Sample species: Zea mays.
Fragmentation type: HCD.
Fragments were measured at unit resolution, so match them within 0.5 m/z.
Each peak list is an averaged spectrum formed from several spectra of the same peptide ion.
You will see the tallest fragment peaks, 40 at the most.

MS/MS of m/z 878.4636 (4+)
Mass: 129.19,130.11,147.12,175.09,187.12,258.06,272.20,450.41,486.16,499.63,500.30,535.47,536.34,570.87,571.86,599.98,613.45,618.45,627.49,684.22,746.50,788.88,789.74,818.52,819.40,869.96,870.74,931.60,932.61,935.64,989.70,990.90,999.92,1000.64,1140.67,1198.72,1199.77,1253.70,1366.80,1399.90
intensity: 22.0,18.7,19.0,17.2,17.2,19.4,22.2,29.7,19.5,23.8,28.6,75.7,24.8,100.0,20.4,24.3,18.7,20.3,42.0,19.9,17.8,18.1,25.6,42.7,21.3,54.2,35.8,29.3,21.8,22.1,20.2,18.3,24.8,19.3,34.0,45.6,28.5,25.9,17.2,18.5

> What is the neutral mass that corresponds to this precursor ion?
3509.825 Da, calculated as (m/z − 1.00728) × 4.

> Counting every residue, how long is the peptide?
Length: 32 residues.

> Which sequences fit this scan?
ERIHFSEVAAILGSTEEEINSPGILSLETIQK
Confidence: 0.99

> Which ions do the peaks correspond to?
147.12 y_1+ | 618.45 y_5+ | 818.52 y_7+ | 931.60 y_8+ | 1198.72 y_11+ | 599.98 y_11++ | 1399.90 y_13+ | 450.41 b_7++ | 535.47 b_9++ | 1140.67 b_10+ | 570.87 b_10++ | 1253.70 b_11+ | 627.49 b_11++ | 1366.80 b_12+ | 684.22 b_12++ | 935.64 b_17++ | 999.92 b_18++ | 129.19 y_1-H2O+ | 819.40 y_7+ isotope | 932.61 y_8+ isotope | 1199.77 y_11+ isotope

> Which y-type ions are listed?
y1, y5, y7, y8, y11 and y13.

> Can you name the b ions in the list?
b7, b9, b10, b11, b12, b17 and b18.

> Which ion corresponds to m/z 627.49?
At m/z 627.49: b_11++, corresponding to the first 11 residues (ERIHFSEVAAI), charge 2+.